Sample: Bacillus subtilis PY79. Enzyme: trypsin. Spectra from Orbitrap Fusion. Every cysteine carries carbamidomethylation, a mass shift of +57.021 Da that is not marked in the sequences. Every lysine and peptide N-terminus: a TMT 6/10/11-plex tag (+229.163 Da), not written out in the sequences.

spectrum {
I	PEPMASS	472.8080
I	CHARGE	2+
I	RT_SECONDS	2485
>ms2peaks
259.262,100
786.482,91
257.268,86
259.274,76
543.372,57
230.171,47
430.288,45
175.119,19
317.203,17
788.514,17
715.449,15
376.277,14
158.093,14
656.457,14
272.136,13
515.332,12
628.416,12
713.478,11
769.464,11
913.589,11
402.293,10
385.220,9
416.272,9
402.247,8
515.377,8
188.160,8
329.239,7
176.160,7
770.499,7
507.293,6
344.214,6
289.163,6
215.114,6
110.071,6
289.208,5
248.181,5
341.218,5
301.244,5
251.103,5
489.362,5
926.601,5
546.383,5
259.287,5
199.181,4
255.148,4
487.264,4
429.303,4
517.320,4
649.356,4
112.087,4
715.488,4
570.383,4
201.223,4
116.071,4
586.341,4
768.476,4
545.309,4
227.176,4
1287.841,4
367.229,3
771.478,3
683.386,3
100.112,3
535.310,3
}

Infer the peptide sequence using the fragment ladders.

Precursor m/z 472.8080, charge 2+, neutral mass 943.601 Da.

The y series is read from the C-terminus and starts from water plus a proton (19.018):
y1 175.119: +156.101 = R
y? 289.163: +114.044 = maybe N, or G + G
y? 402.247: +113.084 = L/I
y? 515.332: +113.085 = L/I
y? 628.416: +113.084 = L/I
What remains between the final y ion and the whole peptide (MH+)? 316.19 = S with the terminal +229.16

With a proton (1.007) as the starting point, the b ladder from the N-terminus reads:
b1 317.203: +316.196 = S with the terminal +229.16
b2 430.288: +113.085 = L/I
b3 543.372: +113.084 = L/I
b4 656.457: +113.085 = L/I
b5 713.478: +57.021 = G
b6 770.499: +57.021 = G
The last b ion falls 156.10 short of MH+ minus water, which corresponds to R

The peptide comes out as SIIIGGR, calculated mass 943.602 Da. Note that the steps do not separate L from I.

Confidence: firm, 99%
Assignments: 543.372 b3, 230.171 intact tag, 430.288 b2, 175.119 y1, 317.203 b1, 158.093 y1-NH3, 656.457 b4, 272.136 y3-NH3, 515.332 y5, 628.416 y6, 713.478 b5, 402.293 a2, 385.220 y4-NH3, 402.247 y4, 515.377 a3, 770.499 b6, 289.163 y3, 215.114 y2-NH3, 289.208 a1, 341.218 int. IIGG, 112.087 imm R-NH3